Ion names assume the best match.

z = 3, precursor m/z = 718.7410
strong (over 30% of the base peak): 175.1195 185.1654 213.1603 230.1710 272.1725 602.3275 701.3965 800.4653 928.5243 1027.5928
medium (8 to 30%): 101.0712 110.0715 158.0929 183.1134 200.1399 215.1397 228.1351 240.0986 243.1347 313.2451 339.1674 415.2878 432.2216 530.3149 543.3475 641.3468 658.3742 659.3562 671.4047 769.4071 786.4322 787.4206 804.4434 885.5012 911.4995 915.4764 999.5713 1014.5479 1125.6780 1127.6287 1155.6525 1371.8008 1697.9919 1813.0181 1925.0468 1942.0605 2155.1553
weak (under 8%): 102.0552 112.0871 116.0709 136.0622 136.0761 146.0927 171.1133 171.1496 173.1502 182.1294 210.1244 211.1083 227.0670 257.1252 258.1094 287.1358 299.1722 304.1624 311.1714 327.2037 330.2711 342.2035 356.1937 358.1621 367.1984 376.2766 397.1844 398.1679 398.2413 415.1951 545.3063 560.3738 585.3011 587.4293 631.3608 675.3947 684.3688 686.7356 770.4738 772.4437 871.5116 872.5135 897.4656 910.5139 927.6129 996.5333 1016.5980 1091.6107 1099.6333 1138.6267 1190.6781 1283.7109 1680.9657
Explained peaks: {"175.1195": "y1", "304.1624": "y2", "432.2216": "y3", "545.3063": "y4", "602.3275": "y5", "701.3965": "y6", "800.4653": "y7", "928.5243": "y8", "1027.5928": "y9", "1155.6525": "y10", "1283.7109": "y11", "1697.9919": "y13", "1813.0181": "y14", "1942.0605": "y15", "213.1603": "b2", "342.2035": "b3", "871.5116": "b6", "999.5713": "b7", "1127.6287": "b8", "158.0929": "y1-NH3", "287.1358": "y2-NH3", "415.1951": "y3-NH3", "585.3011": "y5-NH3", "684.3688": "y6-NH3", "910.5139": "y8-H2O", "911.4995": "y8-NH3", "1138.6267": "y10-NH3", "1680.9657": "y13-NH3", "1925.0468": "y15-NH3", "185.1654": "a2", "1099.6333": "a8", "171.1133": "int(GL)", "200.1399": "int(QV-CO)", "215.1397": "int(LE-CO)", "228.1351": "int(QV)", "240.0986": "int(QE-H2O)", "243.1347": "int(LE)", "257.1252": "int(QQ)", "258.1094": "int(QE)", "299.1722": "int(GLQ)", "327.2037": "int(VQV)", "356.1937": "int(QQV)", "358.1621": "int(LED)", "398.2413": "int(VGLQ)", "415.2878": "int(GK[TMT6plex])", "530.3149": "int(DGK[TMT6plex])", "543.3475": "int(GK[TMT6plex]Q)", "658.3742": "int(DGK[TMT6plex]Q)", "659.3562": "int(EDGK[TMT6plex])", "671.4047": "int(GK[TMT6plex]QQ)", "101.0712": "Q immonium", "102.0552": "E immonium", "112.0871": "R-NH3 immonium", "230.1710": "intact tag"}
Interpretation: VLEDGK[TMT6plex]QQVQVVGLQER, confident
Modifications: a TMT 6/10/11-plex tag on K6
Molecular formula: C90[13C]4H161N26[15N]O30
Calculated monoisotopic mass: 2153.2007 Da
Cleavages seen: 14 of 16
Organism: Homo sapiens
Residues the ladder does not order: V1-L2, G5-K6

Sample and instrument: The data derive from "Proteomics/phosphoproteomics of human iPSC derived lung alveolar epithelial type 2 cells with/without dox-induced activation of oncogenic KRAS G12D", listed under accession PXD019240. Species sampled: Homo sapiens. Conditions of this sample: strain: iPSC line with NKX2-1 GFP and SFTPC tdTomato reporters; material: iPSC-derived alveolar epithelial type 2 cells; genotype: doxycycline-inducible KRAS G12D in AAVS1; extract: whole proteome; tmt mix: doxycycline vs vehicle. Digested with trypsin. The instrument in this experiment was Q Exactive HF-X. Processing: isotope clusters collapsed and converted to charge 1; other peaks left as measured.